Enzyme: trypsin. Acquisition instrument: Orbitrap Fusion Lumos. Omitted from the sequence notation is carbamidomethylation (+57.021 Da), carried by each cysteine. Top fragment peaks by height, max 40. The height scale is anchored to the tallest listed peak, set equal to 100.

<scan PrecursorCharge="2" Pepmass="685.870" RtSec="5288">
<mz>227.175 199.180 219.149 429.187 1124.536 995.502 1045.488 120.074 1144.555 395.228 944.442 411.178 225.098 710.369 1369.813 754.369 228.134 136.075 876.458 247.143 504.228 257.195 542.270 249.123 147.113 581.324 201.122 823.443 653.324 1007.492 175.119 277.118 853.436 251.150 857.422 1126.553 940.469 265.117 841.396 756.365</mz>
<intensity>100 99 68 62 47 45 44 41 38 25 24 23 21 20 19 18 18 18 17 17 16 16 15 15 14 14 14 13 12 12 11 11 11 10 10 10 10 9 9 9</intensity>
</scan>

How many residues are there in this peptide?
Its length is 12 residues.

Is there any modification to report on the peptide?
No modification to report.

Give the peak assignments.
- y3, 429.187
- y4, 542.270
- y6, 756.365
- y7, 857.422
- y8, 944.442
- y9, 1045.488
- y10, 1144.555
- b2, 227.175
- y3-H2O, 411.178
- y10-H2O, 1126.553
- a2, 199.180
- internal-VT, 201.122
- internal-HS, 225.098
- internal-IH, 251.150

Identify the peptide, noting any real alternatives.
ILVTSTDVIHSW
ID confidence: 0.99

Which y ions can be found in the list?
y3, y4, y6, y7, y8, y9 and y10.